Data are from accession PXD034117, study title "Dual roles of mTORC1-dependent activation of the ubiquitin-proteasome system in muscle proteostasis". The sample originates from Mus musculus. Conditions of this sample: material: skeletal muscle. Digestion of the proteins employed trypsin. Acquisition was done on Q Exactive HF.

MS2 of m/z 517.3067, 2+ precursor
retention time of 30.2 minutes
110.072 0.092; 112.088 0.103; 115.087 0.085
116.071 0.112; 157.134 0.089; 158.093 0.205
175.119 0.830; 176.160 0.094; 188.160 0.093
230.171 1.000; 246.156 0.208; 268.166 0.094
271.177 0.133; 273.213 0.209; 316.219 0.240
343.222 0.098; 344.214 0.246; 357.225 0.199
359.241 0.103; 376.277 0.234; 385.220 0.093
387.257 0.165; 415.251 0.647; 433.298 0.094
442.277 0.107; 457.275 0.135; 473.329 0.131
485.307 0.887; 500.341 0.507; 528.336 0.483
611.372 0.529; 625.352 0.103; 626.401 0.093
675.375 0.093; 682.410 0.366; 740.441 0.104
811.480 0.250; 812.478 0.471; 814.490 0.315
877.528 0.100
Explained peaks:
  175.119 y1
  359.241 y3
  344.214 b1
  415.251 b2
  528.336 b3
  675.375 b4
  158.093 y1-NH3
  271.177 y2-NH3
  442.277 y4-CH4SO
  626.401 y6-CH4SO
  611.372 b4-CH4SO
  682.410 b5-CH4SO
  316.219 a1
  387.257 a2
  500.341 a3
  485.307 p-CH4SO++
  112.088 immonium R-NH3
  230.171 whole tag
Best candidate: [TMT6plex]-NAIM[Oxidation]AIR
Estimated confidence: 98%
Theoretical neutral mass: 1032.5953 Da; Mass error: +3.4 ppm; Share of listed intensity explained: 66%; Precursor neutral mass: 1032.599 Da; Order not shown by the fragments: A5-I6